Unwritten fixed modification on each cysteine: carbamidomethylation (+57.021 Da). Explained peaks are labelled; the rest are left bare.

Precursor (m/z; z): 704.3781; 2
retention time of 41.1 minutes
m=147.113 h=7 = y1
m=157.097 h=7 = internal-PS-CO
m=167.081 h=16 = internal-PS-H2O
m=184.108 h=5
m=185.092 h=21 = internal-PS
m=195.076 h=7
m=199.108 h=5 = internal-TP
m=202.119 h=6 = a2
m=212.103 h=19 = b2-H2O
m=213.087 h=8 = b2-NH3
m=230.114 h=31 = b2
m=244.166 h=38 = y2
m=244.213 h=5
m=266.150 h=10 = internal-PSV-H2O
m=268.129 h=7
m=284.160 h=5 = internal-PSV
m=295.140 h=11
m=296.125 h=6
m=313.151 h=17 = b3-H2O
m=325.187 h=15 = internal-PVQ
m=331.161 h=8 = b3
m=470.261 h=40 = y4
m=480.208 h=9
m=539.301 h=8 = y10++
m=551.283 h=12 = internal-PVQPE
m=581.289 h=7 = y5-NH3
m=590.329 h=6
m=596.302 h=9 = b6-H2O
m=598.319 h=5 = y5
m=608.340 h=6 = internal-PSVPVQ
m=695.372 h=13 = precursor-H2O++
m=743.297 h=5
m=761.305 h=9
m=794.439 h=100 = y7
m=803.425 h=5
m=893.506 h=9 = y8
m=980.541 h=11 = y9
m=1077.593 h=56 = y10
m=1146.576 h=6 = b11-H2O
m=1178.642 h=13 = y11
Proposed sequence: QTTPSVPVQPEPK
Estimated probability: 99%
Precursor mass error: +0.8 ppm; Matched intensity: 87%; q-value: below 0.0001; Order not fixed by the main ion series: Q1-T2, P7-V8, P10-E11

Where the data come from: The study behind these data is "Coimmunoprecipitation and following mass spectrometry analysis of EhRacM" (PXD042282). Source organism: Entamoeba histolytica HM-1:IMSS. Conditions of this sample: strain: HM-1:IMSS; material: trophozoites; genotype: HA-EhRacM overexpression; treatment: DSP crosslinking; medium: BIS medium; extract: anti-HA co-immunoprecipitation eluate. Peptides were generated by digestion with trypsin. Acquired on Orbitrap Fusion Lumos.